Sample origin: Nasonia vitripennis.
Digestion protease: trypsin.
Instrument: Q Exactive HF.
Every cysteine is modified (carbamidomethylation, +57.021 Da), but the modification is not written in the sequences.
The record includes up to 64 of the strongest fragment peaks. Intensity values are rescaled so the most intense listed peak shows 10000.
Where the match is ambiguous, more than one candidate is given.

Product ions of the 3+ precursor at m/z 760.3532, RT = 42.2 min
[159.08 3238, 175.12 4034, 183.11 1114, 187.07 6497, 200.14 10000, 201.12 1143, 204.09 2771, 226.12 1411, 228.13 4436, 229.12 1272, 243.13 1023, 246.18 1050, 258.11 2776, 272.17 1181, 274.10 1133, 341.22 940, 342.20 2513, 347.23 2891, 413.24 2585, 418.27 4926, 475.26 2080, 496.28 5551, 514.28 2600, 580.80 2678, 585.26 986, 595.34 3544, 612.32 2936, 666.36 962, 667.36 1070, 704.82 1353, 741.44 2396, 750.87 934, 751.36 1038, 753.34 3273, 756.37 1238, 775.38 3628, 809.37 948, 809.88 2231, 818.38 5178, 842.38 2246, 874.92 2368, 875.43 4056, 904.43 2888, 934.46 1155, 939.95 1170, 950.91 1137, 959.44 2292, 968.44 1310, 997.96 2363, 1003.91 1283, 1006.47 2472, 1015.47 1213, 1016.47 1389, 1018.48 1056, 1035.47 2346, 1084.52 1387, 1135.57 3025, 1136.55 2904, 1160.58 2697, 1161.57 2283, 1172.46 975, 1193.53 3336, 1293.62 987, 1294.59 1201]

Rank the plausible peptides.
GEASGEILNNTGTMEYHQATR
Assignment confidence: 99%

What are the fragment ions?
y1 +R = 175.12 | y4 +QAT = 475.26 | y5 +H = 612.32 | y6 +Y = 775.38 | y7 +E = 904.43 | y8 +M = 1035.47 | y10 +GT = 1193.53 | y11 +T = 1294.59 | y12^2+ +N = 704.82 | y14^2+ +LN = 818.38 | y15^2+ +I = 874.92 | b2 +GE = 187.07 | b3 +A = 258.11 | y14-H2O^2+ = 809.37 | y14-NH3^2+ = 809.88 | y17-NH3^2+ = 959.44 | b10-NH3 = 968.44 | a2 = 159.08 | int(SGE) = 274.10 | int(ILN) = 341.22 | int(GEIL) = 413.24

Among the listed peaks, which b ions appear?
b2 and b3.

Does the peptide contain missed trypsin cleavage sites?
Count: 0.

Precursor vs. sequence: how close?
Expected m/z 760.3501; deviation +4.1 ppm.